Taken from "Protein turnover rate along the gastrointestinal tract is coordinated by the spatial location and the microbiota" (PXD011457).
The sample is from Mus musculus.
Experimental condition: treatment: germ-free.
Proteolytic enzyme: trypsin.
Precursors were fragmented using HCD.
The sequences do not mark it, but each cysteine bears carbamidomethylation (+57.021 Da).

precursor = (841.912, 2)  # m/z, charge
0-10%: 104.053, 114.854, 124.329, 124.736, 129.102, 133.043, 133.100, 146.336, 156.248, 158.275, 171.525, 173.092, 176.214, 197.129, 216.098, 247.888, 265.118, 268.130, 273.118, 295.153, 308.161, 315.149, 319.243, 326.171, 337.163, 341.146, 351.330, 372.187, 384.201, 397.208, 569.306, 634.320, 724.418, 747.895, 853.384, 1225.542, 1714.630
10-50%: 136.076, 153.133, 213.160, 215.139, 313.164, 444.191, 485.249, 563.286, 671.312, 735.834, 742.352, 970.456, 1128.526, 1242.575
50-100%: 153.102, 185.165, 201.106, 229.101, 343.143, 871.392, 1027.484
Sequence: VLPMNTGVEAGETACK(+6.02), 99%
PTMs: a heavy SILAC label on K16
Chemical formula: C63[13C]6H117N19O25S2
Matched intensity: 77%
Cleavages seen: 12 of 15
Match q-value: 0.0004
Protein: Ornithine aminotransferase, mitochondrial (Oat, P29758)
Position in protein: 136-151
Order not shown by the fragments: V1-L2, P3-M4, G11-E12
Ions assigned:
153.133 y1+
313.164 y2+
384.201 y3+
485.249 y4+
671.312 y6+
742.352 y7+
871.392 y8+
970.456 y9+
1027.484 y10+
1128.526 y11+
1242.575 y12+
735.834 y14++
213.160 b2+
295.153 y2-H2O+
853.384 y8-H2O+
1225.542 y12-NH3+
185.165 a2+
173.092 internal TA
201.106 internal PM-CO
216.098 internal NT
229.101 internal PM
273.118 internal NTG
343.143 internal PMN
372.187 internal NTGV
444.191 internal PMNT
104.053 imm. M
133.043 imm. C(cam)